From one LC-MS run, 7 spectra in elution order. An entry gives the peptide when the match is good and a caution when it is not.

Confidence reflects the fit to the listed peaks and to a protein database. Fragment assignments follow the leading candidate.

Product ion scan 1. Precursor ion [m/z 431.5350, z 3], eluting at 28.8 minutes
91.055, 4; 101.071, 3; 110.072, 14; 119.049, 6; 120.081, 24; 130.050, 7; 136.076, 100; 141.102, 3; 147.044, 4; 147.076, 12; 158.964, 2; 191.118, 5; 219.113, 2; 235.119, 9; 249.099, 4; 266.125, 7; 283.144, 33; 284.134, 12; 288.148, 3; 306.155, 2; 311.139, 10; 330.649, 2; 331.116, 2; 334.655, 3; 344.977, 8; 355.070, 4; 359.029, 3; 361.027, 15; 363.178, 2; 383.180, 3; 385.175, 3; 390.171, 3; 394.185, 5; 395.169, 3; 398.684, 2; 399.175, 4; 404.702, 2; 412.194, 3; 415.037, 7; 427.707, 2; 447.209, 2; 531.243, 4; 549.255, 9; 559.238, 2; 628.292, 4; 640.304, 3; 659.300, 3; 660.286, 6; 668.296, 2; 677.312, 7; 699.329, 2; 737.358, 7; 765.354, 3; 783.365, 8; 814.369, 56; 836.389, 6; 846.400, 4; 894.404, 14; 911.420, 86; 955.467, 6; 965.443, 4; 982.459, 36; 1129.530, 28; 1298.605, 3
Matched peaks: none made
Proposed peptide: not identified

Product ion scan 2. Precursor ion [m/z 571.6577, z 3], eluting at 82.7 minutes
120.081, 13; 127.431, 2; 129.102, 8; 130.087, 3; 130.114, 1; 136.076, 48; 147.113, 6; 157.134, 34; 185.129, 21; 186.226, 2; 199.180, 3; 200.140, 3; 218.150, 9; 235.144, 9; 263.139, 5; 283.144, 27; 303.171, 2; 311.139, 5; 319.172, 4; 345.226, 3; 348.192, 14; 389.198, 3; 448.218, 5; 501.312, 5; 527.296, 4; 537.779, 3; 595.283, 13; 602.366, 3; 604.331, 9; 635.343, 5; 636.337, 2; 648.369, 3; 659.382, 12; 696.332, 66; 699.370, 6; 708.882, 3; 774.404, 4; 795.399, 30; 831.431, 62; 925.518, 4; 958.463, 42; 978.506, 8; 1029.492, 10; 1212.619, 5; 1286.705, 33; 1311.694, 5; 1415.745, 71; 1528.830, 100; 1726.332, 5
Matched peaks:
129.102 y1-H2O
130.087 y1-NH3
147.113 y1
157.134 a2
185.129 b2
200.140 y2-H2O
218.150 y2
527.296 internal IEQR
604.331 y6
635.343 y12-NH3 2+
699.370 y13-H2O 2+
1286.705 y12
1415.745 y13
1528.830 y14
Proposed peptide: ALIEQRLEGVSAEVAK
Reliability: probable, 90%
Probably mixed in: YFGDGTGVGLR [z=2] - b2 311.139, y3 345.226, y5 501.312, y6 602.366, y7 659.382, y9 831.431, y10 978.506

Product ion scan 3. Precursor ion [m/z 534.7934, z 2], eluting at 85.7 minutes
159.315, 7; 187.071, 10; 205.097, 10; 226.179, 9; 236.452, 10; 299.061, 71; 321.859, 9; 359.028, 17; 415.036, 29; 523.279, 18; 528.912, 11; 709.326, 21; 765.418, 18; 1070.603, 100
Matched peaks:
205.097 b2
523.279 y5
765.418 y7
Proposed peptide: FGVEIYAAAK
Reliability: likely, 75%
Could also be: other [unlikely, 25%]

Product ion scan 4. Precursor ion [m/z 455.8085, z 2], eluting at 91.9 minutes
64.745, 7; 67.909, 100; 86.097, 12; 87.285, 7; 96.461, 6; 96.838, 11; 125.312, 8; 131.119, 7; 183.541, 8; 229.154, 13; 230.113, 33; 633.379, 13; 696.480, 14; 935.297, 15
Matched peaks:
86.097 immonium L/I
696.480 y6
Proposed peptide: ITVVPILR
Reliability: possible, 60%
Could also be: other [possible, 40%]

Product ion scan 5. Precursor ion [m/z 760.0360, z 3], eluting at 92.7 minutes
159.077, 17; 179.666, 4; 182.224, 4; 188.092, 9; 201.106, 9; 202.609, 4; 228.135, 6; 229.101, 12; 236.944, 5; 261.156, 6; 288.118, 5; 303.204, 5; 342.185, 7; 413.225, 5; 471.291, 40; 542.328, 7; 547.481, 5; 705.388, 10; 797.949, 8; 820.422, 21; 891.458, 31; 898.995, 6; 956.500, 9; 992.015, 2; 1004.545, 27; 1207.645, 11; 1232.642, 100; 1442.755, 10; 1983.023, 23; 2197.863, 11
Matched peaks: none made
Proposed peptide: not identified
Some peaks fit a peptide that may have been co-isolated: SAEPMLADYAPLNK [z=2] - b2 159.077, y2 261.156, b3 288.118, y4 471.291, y5 542.328, y6 705.388, y7 820.422, y8 891.458, y9 1004.545, y11 1232.642

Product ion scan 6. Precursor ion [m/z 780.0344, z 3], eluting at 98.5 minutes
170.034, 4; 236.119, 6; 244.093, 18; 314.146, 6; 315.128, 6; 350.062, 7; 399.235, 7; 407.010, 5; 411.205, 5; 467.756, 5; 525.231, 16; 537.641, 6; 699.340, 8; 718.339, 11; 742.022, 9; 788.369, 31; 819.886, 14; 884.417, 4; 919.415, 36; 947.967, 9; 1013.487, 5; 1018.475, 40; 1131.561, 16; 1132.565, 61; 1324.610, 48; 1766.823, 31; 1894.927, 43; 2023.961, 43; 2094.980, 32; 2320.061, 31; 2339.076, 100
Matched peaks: none made
Proposed peptide: none found
Some peaks fit a peptide that may have been co-isolated: GAANILVMPNMEAAR [z=2] - b4 314.146, y7 788.369, y8 919.415, y9 1018.475, y10 1131.561

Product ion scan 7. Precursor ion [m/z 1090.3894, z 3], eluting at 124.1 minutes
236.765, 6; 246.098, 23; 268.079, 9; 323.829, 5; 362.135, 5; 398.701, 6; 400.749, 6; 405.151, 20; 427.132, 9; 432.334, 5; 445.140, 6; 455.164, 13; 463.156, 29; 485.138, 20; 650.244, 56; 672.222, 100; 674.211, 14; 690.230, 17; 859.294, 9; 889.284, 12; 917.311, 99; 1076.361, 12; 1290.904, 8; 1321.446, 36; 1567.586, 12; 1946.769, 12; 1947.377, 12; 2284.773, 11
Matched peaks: none made
Proposed peptide: not identified

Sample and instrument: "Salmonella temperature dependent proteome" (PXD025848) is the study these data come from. Sample species: Salmonella enterica subsp. enterica serovar Typhimurium str. 14028S. The study examines how Salmonella Typhimurium adapts its proteome to growth outside the host, combining nutrient-rich (LB) or minimal (PCN) medium with growth temperatures from 8 °C to 37 °C. Whole-cell lysates of wild-type cultures at late-log phase were analysed by label-free quantification, with three biological replicates per condition. Each lower temperature was compared with 37 °C in the same medium. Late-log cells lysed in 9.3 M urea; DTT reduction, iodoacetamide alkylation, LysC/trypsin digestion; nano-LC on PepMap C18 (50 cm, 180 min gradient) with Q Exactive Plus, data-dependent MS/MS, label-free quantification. Experimental condition: strain: 14028s (NCTC 12023); genotype: wild type; material: whole cell lysate; treatment: growth temperature 20 °C; medium: LB medium. Protein cleavage by trypsin.